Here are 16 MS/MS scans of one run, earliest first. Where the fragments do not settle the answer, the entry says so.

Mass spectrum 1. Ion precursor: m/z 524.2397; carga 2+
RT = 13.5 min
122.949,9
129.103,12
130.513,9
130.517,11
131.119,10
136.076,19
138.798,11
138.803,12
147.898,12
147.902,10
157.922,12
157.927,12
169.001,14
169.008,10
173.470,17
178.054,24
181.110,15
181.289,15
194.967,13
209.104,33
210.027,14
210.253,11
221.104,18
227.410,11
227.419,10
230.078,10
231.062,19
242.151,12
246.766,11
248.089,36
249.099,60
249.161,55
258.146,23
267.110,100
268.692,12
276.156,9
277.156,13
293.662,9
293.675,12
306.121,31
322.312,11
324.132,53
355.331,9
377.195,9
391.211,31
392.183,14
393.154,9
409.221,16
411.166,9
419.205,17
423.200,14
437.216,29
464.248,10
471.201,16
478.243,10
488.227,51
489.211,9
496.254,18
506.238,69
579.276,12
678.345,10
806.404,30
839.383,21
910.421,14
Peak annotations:
* 276.156 = y2 +EK
* 839.383 = y7
* 910.421 = y8 +A
* 209.104 = b2 +HA
* 129.103 = y1-H2O
* 258.146 = y2-H2O
* 181.110 = a2
Proposed peptide: HAFGETEEK - moderate

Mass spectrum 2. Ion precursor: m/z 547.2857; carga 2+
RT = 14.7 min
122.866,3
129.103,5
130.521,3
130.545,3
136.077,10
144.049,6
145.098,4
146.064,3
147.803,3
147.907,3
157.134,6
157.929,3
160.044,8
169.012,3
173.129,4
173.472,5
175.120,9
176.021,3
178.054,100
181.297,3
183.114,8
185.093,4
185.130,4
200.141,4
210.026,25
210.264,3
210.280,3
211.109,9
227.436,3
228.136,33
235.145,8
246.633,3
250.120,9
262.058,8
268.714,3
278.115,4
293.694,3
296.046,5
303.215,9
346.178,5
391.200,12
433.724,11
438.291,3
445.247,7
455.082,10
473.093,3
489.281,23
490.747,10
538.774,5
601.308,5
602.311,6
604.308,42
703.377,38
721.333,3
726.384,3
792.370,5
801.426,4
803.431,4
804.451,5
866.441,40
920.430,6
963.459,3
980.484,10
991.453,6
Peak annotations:
* 175.120 = y1 +R
* 303.215 = y2 +K
* 489.281 = y4 +GE
* 604.308 = y5 +D
* 703.377 = y6 +V
* 866.441 = y7 +Y
* 433.724 = y7^2+
* 980.484 = y8 +N
* 490.747 = y8^2+
* 228.136 = b2 +LN
* 391.200 = b3 +Y
* 963.459 = y8-NH3
* 211.109 = b2-NH3
* 200.141 = a2
* 538.774 = precursor-NH3^2+
* 250.120 = internal NY-CO
* 278.115 = internal NY
* 136.077 = Y immonium
Proposed peptide: LNYVDGEKR - very high
Theoretical neutral mass: 1092.5564 Da
Order not shown by the fragments: G6-E7

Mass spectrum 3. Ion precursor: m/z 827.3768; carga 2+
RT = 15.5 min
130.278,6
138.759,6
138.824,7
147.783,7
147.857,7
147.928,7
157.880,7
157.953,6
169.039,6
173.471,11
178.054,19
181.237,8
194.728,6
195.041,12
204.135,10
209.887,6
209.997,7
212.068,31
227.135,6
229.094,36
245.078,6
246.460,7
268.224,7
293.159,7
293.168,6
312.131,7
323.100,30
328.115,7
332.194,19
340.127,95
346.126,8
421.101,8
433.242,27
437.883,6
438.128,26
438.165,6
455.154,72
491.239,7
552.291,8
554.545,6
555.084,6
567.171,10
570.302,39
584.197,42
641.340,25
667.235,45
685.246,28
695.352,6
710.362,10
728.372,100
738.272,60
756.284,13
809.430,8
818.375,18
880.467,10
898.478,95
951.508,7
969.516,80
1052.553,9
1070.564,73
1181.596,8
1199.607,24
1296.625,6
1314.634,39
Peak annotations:
* 204.135 = y2 +GK
* 332.194 = y4 +GA
* 433.242 = y5 +T
* 570.302 = y6 +H
* 641.340 = y7 +A
* 728.372 = y8 +S
* 898.478 = y10 +AV
* 969.516 = y11 +A
* 1070.564 = y12 +T
* 1199.607 = y13 +E
* 1314.634 = y14 +D
* 229.094 = b2 +NN
* 340.127 = b3 +Q(-nh3)
* 455.154 = b4 +D
* 584.197 = b5 +E
* 685.246 = b6 +T
* 756.284 = b7 +A
* 552.291 = y6-H2O
* 710.362 = y8-H2O
* 809.430 = y9-H2O
* 880.467 = y10-H2O
* 951.508 = y11-H2O
* 1052.553 = y12-H2O
* 1181.596 = y13-H2O
* 1296.625 = y14-H2O
* 212.068 = b2-NH3
* 323.100 = b3-NH3
* 438.128 = b4-NH3
* 567.171 = b5-NH3
* 667.235 = b6-H2O
* 738.272 = b7-H2O
* 312.131 = a3
* 818.375 = precursor-H2O^2+
* 245.078 = internal DE
* 328.115 = internal DET-H2O
* 346.126 = internal DET
Proposed peptide: NNQ(-nh3)DETAAVSAHTGAGK - low; else N(-nh3)NQDETAAVSAHTGAGK - very low; else NN(-nh3)QDETAAVSAHTGAGK - very low

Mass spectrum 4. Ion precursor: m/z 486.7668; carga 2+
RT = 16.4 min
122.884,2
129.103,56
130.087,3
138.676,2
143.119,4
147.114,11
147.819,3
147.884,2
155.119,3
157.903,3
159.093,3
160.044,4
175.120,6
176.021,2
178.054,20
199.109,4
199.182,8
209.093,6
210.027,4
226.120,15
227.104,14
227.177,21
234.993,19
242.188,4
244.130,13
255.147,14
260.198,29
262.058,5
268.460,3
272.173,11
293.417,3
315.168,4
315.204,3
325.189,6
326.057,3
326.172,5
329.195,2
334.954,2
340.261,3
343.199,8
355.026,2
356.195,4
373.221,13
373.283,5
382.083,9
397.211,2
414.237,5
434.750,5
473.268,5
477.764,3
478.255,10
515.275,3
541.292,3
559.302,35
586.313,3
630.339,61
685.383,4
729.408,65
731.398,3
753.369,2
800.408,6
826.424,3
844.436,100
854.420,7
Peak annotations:
* 175.120 = y1 +R
* 272.173 = y2 +P
* 373.221 = y3 +T
* 559.302 = y4 +W
* 630.339 = y5 +A
* 729.408 = y6 +V
* 844.436 = y7 +D
* 244.130 = b2 +KD
* 343.199 = b3 +V
* 414.237 = b4 +A
* 255.147 = y2-NH3
* 356.195 = y3-NH3
* 541.292 = y4-H2O
* 826.424 = y7-H2O
* 226.120 = b2-H2O
* 227.104 = b2-NH3
* 325.189 = b3-H2O
* 326.172 = b3-NH3
* 397.211 = b4-NH3
* 199.109 = b4-NH3^2+
* 315.204 = a3
* 477.764 = precursor-H2O^2+
* 478.255 = precursor-NH3^2+
* 159.093 = W immonium
Proposed peptide: KDVAWTPR - very high
Theoretical neutral mass: 971.5189 Da
Order not shown by the fragments: none

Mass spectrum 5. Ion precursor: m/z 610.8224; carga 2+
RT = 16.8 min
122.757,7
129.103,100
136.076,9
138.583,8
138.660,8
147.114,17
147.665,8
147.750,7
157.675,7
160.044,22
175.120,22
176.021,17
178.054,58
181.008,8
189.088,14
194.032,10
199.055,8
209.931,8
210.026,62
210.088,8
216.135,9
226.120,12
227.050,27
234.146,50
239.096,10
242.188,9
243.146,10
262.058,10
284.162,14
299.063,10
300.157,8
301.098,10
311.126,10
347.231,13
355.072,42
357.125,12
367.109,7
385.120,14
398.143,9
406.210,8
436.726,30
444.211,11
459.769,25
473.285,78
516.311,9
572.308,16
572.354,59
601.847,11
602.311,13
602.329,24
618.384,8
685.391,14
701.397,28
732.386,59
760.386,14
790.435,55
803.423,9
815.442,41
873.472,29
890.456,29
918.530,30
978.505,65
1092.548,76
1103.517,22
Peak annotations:
* 175.120 = y1 +R
* 473.285 = y4 +GQL
* 602.329 = y5 +E
* 701.397 = y6 +V
* 815.442 = y7 +N
* 978.505 = y8 +Y
* 1092.548 = y9 +N
* 243.146 = b2 +KN
* 406.210 = b3 +Y
* 226.120 = b2-NH3
* 602.311 = precursor-NH3^2+
* 136.076 = Y immonium
Proposed peptide: KNYNVEGQLR - very high
Theoretical neutral mass: 1219.6309 Da
Order not shown by the fragments: G7-L9

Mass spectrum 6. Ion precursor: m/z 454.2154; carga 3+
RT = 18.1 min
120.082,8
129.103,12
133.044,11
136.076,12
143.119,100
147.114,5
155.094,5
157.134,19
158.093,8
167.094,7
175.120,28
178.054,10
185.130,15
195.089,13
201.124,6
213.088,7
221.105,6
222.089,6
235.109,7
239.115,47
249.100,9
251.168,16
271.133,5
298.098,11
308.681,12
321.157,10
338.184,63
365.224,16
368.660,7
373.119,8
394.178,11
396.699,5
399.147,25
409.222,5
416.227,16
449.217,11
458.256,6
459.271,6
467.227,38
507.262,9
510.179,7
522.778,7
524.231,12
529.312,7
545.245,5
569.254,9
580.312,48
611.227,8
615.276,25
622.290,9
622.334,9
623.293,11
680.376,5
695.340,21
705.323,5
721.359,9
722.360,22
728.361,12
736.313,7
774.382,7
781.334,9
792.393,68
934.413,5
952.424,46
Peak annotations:
* 175.120 = y1 +R
* 338.184 = y2 +Y
* 467.227 = y3 +E
* 580.312 = y4 +L
* 695.340 = y5 +D
* 792.393 = y6 +P
* 396.699 = y6^2+
* 952.424 = y7 +C(cam)
* 545.245 = y8^2+ +H
* 409.222 = b3 +(cam)-ITH
* 569.254 = b4 +C(cam)
* 781.334 = b6 +PD
* 158.093 = y1-NH3
* 321.157 = y2-NH3
* 449.217 = y3-H2O
* 774.382 = y6-H2O
* 934.413 = y7-H2O
* 143.119 = a1
* 213.088 = internal PD
* 221.105 = internal TH-H2O
* 239.115 = internal TH
* 298.098 = internal HC(cam)
* 373.119 = internal C(cam)PD
* 399.147 = internal THC(cam)
* 510.179 = internal HC(cam)PD
* 133.044 = C(cam) immonium
* 136.076 = Y immonium
Proposed peptide: (cam)-ITHC(cam)PDLEYR - moderate

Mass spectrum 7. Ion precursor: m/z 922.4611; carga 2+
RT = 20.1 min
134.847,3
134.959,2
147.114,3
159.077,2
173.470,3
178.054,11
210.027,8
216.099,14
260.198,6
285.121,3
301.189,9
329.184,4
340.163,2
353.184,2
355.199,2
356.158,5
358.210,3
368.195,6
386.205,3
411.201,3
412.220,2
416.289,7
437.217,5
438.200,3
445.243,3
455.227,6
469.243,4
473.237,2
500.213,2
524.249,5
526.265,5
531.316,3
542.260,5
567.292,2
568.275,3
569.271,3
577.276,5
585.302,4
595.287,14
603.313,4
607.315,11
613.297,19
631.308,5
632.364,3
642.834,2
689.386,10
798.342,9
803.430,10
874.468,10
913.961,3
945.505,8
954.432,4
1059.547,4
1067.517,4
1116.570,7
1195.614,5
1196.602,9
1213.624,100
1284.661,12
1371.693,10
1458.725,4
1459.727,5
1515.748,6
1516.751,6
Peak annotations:
* 147.114 = y1 +K
* 260.198 = y2 +L
* 416.289 = y4 +GV
* 531.316 = y5 +D
* 632.364 = y6 +T
* 689.386 = y7 +G
* 803.430 = y8 +N
* 874.468 = y9 +A
* 945.505 = y10 +A
* 1059.547 = y11 +N
* 1116.570 = y12 +G
* 1213.624 = y13 +P
* 607.315 = y13^2+
* 1284.661 = y14 +A
* 642.834 = y14^2+
* 1371.693 = y15 +S
* 1458.725 = y16 +S
* 1515.748 = y17 +G
* 159.077 = b2 +TG
* 216.099 = b3 +G
* 329.184 = b4 +L
* 386.205 = b5 +G
* 473.237 = b6 +S
* 631.308 = b8 +SA
* 1195.614 = y13-H2O
* 1196.602 = y13-NH3
* 368.195 = b5-H2O
* 455.227 = b6-H2O
* 542.260 = b7-H2O
* 613.297 = b8-H2O
* 301.189 = a4
* 358.210 = a5
* 445.243 = a6
* 603.313 = a8
* 913.961 = precursor-NH3^2+
* 340.163 = internal APGN
* 411.201 = internal PGNAA
* 1459.727 = y16 13C
* 1516.751 = y17 13C
Proposed peptide: TGGLGSSAPGNAANGTDGVLK - very high
Theoretical neutral mass: 1842.9072 Da
Order not shown by the fragments: T1-G2, G18-V19

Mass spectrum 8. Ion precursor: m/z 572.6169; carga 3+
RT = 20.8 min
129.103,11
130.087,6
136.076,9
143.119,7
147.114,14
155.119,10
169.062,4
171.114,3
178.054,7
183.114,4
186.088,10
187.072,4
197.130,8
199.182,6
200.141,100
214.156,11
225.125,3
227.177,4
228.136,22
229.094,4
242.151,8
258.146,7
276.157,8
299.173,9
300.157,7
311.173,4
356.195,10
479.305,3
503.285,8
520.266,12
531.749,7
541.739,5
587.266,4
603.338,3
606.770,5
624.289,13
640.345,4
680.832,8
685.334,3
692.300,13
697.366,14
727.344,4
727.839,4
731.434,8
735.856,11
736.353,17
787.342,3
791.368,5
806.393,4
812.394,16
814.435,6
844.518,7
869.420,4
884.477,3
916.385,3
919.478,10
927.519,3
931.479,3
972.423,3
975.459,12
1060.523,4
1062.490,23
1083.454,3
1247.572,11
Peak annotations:
* 147.114 = y1 +K
* 276.157 = y2 +E
* 503.285 = y4 +NI
* 640.345 = y5 +H
* 697.366 = y6 +G
* 812.394 = y7 +D
* 975.459 = y8 +Y
* 1062.490 = y9 +S
* 531.749 = y9^2+
* 1247.572 = y11 +GQ
* 624.289 = y11^2+
* 680.832 = y12^2+ +L
* 228.136 = b2 +(cam)-GL
* 356.195 = b3 +Q
* 129.103 = y1-H2O
* 130.087 = y1-NH3
* 258.146 = y2-H2O
* 587.266 = y10-NH3^2+
* 735.856 = y13-H2O^2+
* 736.353 = y13-NH3^2+
* 200.141 = a2
* 143.119 = internal LG-CO
* 171.114 = internal LG
* 186.088 = internal GQ
* 214.156 = internal LQ-CO
* 242.151 = internal LQ
* 299.173 = internal QLG
* 136.076 = Y immonium
Proposed peptide: (cam)-GLQLGQSYDGHNIEK - moderate

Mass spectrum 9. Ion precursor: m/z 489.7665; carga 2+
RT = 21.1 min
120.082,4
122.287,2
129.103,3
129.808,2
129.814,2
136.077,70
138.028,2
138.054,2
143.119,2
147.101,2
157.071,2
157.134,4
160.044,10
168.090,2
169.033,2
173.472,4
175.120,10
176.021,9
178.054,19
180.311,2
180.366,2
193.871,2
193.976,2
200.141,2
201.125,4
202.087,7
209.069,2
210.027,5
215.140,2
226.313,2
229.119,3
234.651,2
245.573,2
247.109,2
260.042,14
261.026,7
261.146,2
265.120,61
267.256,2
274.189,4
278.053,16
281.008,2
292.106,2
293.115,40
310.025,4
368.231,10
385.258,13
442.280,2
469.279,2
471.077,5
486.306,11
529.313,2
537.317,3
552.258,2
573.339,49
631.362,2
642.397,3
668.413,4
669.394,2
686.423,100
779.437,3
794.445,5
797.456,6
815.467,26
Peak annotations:
* 175.120 = y1 +R
* 385.258 = y3 +PL
* 486.306 = y4 +T
* 573.339 = y5 +S
* 686.423 = y6 +L
* 815.467 = y7 +E
* 293.115 = b2 +YE
* 368.231 = y3-NH3
* 469.279 = y4-NH3
* 234.651 = y4-H2O^2+
* 668.413 = y6-H2O
* 669.394 = y6-NH3
* 797.456 = y7-H2O
* 265.120 = a2
* 201.125 = internal LS
* 136.077 = Y immonium
Proposed peptide: YELSTPLR - very high
Theoretical neutral mass: 977.5182 Da
Order not shown by the fragments: P6-L7

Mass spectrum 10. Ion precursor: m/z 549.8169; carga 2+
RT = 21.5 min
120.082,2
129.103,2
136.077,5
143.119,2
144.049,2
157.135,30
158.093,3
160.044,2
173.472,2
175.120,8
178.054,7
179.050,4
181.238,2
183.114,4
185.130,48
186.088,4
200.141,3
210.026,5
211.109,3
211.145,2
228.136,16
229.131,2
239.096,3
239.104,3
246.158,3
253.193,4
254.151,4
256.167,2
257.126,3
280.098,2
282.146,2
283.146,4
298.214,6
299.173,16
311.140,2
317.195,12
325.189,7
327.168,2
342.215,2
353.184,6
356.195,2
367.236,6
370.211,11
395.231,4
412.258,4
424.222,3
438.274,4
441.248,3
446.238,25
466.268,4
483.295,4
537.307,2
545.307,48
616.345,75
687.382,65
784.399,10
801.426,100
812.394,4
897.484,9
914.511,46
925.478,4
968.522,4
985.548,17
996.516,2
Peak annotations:
* 175.120 = y1 +R
* 246.158 = y2 +A
* 317.195 = y3 +A
* 446.238 = y4 +E
* 545.307 = y5 +V
* 616.345 = y6 +A
* 687.382 = y7 +A
* 801.426 = y8 +N
* 914.511 = y9 +L
* 985.548 = y10 +A
* 185.130 = b2 +LA
* 298.214 = b3 +L
* 412.258 = b4 +N
* 483.295 = b5 +A
* 158.093 = y1-NH3
* 229.131 = y2-NH3
* 784.399 = y8-NH3
* 897.484 = y9-NH3
* 968.522 = y10-NH3
* 395.231 = b4-NH3
* 466.268 = b5-NH3
* 537.307 = b6-NH3
* 157.135 = a2
* 186.088 = internal NA
* 200.141 = internal LN-CO
* 228.136 = internal LN
* 257.126 = internal NAA
* 299.173 = internal ALN
* 356.195 = internal NAAV
* 370.211 = internal ALNA
Proposed peptide: LALNAAVEAAR - very high
Theoretical neutral mass: 1097.6193 Da
Order not shown by the fragments: none

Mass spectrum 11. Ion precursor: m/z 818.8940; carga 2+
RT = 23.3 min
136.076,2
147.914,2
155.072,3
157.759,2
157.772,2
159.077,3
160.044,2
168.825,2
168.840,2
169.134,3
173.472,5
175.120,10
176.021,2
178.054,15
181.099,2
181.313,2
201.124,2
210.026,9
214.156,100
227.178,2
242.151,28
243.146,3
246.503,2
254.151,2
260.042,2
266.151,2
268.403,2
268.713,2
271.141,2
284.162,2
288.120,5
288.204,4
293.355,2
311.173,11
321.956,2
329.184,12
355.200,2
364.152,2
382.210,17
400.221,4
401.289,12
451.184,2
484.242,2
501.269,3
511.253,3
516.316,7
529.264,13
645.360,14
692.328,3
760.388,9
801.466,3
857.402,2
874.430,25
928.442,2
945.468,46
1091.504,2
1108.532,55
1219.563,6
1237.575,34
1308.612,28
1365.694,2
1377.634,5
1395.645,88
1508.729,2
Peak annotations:
* 175.120 = y1 +R
* 288.204 = y2 +I
* 401.289 = y3 +I
* 516.316 = y4 +D
* 645.360 = y5 +E
* 760.388 = y6 +D
* 874.430 = y7 +N
* 945.468 = y8 +A
* 1108.532 = y9 +Y
* 1237.575 = y10 +E
* 1308.612 = y11 +A
* 1395.645 = y12 +S
* 1508.729 = y13 +L
* 242.151 = b2 +(cam)-AL
* 329.184 = b3 +S
* 400.221 = b4 +A
* 529.264 = b5 +E
* 692.328 = b6 +Y
* 857.402 = y7-NH3
* 928.442 = y8-NH3
* 1091.504 = y9-NH3
* 1219.563 = y10-H2O
* 1377.634 = y12-H2O
* 311.173 = b3-H2O
* 382.210 = b4-H2O
* 511.253 = b5-H2O
* 214.156 = a2
* 501.269 = a5
* 159.077 = internal SA
* 201.124 = internal LS
* 227.178 = internal II
* 288.120 = internal SAE
* 364.152 = internal AEY
* 451.184 = internal SAEY
* 136.076 = Y immonium
Proposed peptide: (cam)-ALSAEYANDEDIIR - high
Theoretical neutral mass: 1635.7740 Da
Order not shown by the fragments: none

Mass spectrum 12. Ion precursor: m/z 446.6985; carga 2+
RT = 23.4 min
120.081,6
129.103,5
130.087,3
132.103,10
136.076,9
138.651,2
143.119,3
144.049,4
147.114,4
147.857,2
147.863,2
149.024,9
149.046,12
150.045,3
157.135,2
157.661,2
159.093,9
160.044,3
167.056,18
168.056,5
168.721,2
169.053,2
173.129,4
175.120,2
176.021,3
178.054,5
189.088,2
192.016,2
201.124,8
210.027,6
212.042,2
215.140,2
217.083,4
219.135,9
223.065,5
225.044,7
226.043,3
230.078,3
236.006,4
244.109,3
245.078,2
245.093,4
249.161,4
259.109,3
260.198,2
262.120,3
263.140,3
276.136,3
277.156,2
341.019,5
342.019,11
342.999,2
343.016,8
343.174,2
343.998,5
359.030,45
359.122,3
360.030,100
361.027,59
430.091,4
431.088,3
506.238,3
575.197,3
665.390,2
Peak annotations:
* 132.103 = y1 +L
* 219.135 = y2 +S
* 217.083 = b2 +DT
* 575.197 = b5 +NDE
* 201.124 = y2-H2O
* 189.088 = a2
Proposed peptide: DTNDEVSL - low

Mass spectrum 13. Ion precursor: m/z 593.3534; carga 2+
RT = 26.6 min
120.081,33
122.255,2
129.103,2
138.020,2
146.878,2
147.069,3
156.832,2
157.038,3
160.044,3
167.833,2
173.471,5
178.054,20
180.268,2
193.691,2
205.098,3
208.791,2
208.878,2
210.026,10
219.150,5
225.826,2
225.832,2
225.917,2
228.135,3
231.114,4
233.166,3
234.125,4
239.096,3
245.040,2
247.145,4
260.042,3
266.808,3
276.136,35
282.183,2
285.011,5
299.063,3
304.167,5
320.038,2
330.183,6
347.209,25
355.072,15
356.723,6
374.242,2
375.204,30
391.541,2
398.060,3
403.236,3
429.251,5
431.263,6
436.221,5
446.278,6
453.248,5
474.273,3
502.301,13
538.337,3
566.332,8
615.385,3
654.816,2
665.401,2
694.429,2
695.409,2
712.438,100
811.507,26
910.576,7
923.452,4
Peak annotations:
* 374.242 = y3 +NIK
* 431.263 = y4 +G
* 502.301 = y5 +A
* 615.385 = y6 +I
* 712.438 = y7 +P
* 356.723 = y7^2+
* 811.507 = y8 +V
* 910.576 = y9 +V
* 276.136 = b3 +AGF
* 375.204 = b4 +V
* 474.273 = b5 +V
* 129.103 = y1-H2O
* 695.409 = y7-NH3
* 347.209 = a4
* 446.278 = a5
* 205.098 = internal GF
* 219.150 = internal FV-CO
* 228.135 = internal NI
* 247.145 = internal FV
* 282.183 = internal PIA
* 304.167 = internal GFV
* 403.236 = internal GFVV
* 453.248 = internal PIAGN
* 566.332 = internal PIAGNI
* 120.081 = F immonium
Proposed peptide: AGFVVPIAGNIK - very high
Theoretical neutral mass: 1184.6917 Da
Order not shown by the fragments: A1-F3, N10-K12

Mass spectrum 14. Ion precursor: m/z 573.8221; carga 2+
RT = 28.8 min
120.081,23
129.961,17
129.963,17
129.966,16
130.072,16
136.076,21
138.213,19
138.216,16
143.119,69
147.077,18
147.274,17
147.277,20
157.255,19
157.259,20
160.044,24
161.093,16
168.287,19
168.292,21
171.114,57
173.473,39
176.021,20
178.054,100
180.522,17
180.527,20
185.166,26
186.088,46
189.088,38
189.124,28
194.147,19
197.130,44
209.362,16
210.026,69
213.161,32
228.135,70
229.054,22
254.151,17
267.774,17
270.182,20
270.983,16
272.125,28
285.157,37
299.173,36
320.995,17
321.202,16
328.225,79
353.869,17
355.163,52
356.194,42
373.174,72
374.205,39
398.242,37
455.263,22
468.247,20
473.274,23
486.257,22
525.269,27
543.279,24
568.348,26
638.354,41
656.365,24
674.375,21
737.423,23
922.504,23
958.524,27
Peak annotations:
* 189.124 = y2 +LG
* 374.205 = y4 +QG
* 473.274 = y5 +V
* 189.088 = b2 +ST
* 674.375 = b7
* 958.524 = b10 +VQG
* 171.114 = y2-H2O
* 228.135 = y3-H2O
* 356.194 = y4-H2O
* 272.125 = b3-H2O
* 373.174 = b4-H2O
* 486.257 = b5-H2O
* 543.279 = b6-H2O
* 656.365 = b7-H2O
* 161.093 = a2
Proposed peptide: STTTIGLVQGLG - high
Theoretical neutral mass: 1145.6292 Da
Order not shown by the fragments: S1-T2, T3-L7, Q9-G10, L11-G12

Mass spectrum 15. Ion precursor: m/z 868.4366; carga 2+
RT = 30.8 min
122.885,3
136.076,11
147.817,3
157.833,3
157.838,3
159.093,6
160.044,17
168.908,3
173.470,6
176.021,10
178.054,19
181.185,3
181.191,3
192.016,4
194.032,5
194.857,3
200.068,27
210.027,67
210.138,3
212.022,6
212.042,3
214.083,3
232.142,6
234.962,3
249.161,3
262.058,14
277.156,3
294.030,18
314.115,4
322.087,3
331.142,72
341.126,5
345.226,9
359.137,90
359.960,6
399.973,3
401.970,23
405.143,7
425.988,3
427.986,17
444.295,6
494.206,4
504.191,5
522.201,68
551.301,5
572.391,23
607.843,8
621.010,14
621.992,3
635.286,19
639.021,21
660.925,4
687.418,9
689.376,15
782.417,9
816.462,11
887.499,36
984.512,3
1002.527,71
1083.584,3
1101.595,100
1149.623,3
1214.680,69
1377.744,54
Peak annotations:
* 232.142 = y2 +GR
* 345.226 = y3 +L
* 444.295 = y4 +V
* 572.391 = y5 +K
* 687.418 = y6 +D
* 816.462 = y7 +E
* 887.499 = y8 +A
* 1002.527 = y9 +D
* 1101.595 = y10 +V
* 551.301 = y10^2+
* 1214.680 = y11 +I
* 607.843 = y11^2+
* 1377.744 = y12 +Y
* 689.376 = y12^2+
* 782.417 = y13^2+ +W
* 359.137 = b2 +(cam)-DW
* 522.201 = b3 +Y
* 635.286 = b4 +I
* 984.512 = y9-H2O
* 1083.584 = y10-H2O
* 341.126 = b2-H2O
* 504.191 = b3-H2O
* 331.142 = a2
* 494.206 = a3
* 249.161 = internal YI-CO
* 277.156 = internal YI
* 136.076 = Y immonium
* 159.093 = W immonium
Proposed peptide: (cam)-DWYIVDAEDKVLGR - low; else D(cam)WYIVDAEDKVLGR - very low

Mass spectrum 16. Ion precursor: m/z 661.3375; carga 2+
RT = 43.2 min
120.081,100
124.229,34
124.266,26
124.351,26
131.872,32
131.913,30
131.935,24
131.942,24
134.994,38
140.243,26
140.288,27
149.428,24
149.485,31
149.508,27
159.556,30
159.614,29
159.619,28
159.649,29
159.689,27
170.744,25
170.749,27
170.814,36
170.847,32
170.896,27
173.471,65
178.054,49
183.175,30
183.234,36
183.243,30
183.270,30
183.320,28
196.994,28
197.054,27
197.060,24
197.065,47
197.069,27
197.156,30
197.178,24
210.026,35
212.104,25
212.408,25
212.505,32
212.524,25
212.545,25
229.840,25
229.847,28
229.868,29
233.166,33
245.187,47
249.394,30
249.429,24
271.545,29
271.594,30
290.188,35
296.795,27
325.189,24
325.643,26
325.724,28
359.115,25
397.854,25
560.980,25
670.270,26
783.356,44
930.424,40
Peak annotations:
* 245.187 = y2 +LL
* 670.270 = b6
* 783.356 = b7 +L
* 930.424 = b8 +F
* 120.081 = F immonium
Proposed peptide: LDDDPNLFFLL - moderate

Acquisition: The sample was prepared from Candidatus Kuenenia stuttgartensis. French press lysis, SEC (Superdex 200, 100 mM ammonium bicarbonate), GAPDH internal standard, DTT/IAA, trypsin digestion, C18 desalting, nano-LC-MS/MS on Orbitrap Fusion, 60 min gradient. Digestion was done with trypsin. The peptide ions were fragmented by HCD; the mass spectrometer was Orbitrap Fusion.